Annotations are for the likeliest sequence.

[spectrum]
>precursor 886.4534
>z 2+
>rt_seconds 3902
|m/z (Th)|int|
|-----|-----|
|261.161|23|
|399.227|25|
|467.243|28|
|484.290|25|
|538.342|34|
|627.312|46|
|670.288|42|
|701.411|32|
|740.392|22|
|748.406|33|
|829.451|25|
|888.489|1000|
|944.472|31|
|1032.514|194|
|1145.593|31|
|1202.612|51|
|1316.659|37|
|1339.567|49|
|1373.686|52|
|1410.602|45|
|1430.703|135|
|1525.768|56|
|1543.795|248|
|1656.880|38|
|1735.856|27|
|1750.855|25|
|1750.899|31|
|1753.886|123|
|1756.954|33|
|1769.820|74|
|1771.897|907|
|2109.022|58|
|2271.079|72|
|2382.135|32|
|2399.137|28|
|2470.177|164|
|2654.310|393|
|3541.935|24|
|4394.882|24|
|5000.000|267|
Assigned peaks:
mz,ion
538.342,y4
701.411,y5 +Y
1032.514,y8 +SDE
1145.593,y9 +I
1202.612,y10 +G
1316.659,y11 +N
1373.686,y12 +G
1430.703,y13 +G
1543.795,y14 +L
1656.880,y15 +I
399.227,b4
627.312,b7 +GNG
740.392,b8 +I
1525.768,y14-18
1771.897,prec
Best hit: DILGGNGISDEYHIIR, probability 99%
Calculated monoisotopic mass: 1770.8901 Da
Precursor neutral mass: 1770.892 Da
Residues the ladder does not order: S9-E11, H13-R16

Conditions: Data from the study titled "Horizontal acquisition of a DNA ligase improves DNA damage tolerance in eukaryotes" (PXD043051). Sample origin: Adineta vaga. Conditions of this sample: material: whole animal soluble protein extract. The peptides come from proteins digested with trypsin. Instrument = timsTOF Pro.